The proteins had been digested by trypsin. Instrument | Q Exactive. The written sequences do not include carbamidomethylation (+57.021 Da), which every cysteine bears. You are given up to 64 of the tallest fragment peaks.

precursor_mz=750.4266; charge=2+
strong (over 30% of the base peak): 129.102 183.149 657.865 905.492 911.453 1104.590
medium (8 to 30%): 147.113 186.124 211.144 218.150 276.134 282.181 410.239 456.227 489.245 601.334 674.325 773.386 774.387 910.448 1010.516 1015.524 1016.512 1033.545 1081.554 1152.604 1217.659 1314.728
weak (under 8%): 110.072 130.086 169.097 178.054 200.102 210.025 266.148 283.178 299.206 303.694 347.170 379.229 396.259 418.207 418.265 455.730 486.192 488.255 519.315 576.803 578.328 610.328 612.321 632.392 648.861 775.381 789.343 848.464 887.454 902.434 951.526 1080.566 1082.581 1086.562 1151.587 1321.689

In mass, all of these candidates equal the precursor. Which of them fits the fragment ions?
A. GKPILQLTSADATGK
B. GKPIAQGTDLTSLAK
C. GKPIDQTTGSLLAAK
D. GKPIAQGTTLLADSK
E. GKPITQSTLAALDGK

Select B (GKPIAQGTDLTSLAK). b and y ion matches: 9 for A, 16 for B, 9 for C, 11 for D and 9 for E.

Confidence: 0.99
Interpreted peaks:
y1-H2O	129.102
y1-NH3	130.086
y1	147.113
b2-NH3	169.097
internal PI-CO	183.149
b2	186.124
internal AQ	200.102
internal PI	211.144
y2	218.150
b3-NH3	266.148
internal PIA	282.181
b3	283.178
b4-NH3	379.229
b4	396.259
internal PIAQ	410.239
y4	418.265
y5	519.315
b12-NH3²⁺	576.803
b6-NH3	578.328
y6	632.392
y13-H2O²⁺	648.861
y13²⁺	657.865
y8	848.464
y9	905.492
y10-H2O	1015.524
y10-NH3	1016.512
y10	1033.545
b11	1082.581
y11-H2O	1086.562
y11	1104.590
b12-H2O	1151.587
b12-NH3	1152.604
y12	1217.659
y13	1314.728
Probably mixed in: GFAAAAVHGDLGQGAR/2 at m/z 749.38, with b3 276.134, b4 347.170, b5 418.207, y5 488.255, b6 489.245, y8 773.386, y9 910.448